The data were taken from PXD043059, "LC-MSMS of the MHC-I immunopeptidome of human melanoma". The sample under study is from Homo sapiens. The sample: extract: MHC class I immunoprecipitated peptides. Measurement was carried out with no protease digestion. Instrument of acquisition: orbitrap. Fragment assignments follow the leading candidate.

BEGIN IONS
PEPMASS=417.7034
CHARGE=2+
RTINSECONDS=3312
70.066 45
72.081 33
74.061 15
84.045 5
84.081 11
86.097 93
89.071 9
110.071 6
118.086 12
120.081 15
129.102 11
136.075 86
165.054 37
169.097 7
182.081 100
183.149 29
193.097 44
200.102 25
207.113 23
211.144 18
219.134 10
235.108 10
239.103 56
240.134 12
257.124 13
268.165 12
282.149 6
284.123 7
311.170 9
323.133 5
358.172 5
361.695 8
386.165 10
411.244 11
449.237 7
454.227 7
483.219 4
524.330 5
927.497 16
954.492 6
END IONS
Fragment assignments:
- immonium P, 70.07
- immonium E-H2O, 84.05
- immonium L/I, 86.10
- immonium Y, 136.08
- y1, 182.08
- int. PL-CO, 183.15
- b2, 200.10
- int. PL, 211.14
- y2, 239.10
- b3, 257.12
- int. PLG, 268.17
- int. GEP, 284.12
- a4, 358.17
- b4, 386.17
- y4, 449.24
- b5, 483.22
Ranking:
* AQGEPLGY (99%)
Mass error: +0.4 ppm; Share of listed intensity explained: 61%; Bond coverage: 6 of 7; Measured neutral mass: 833.392 Da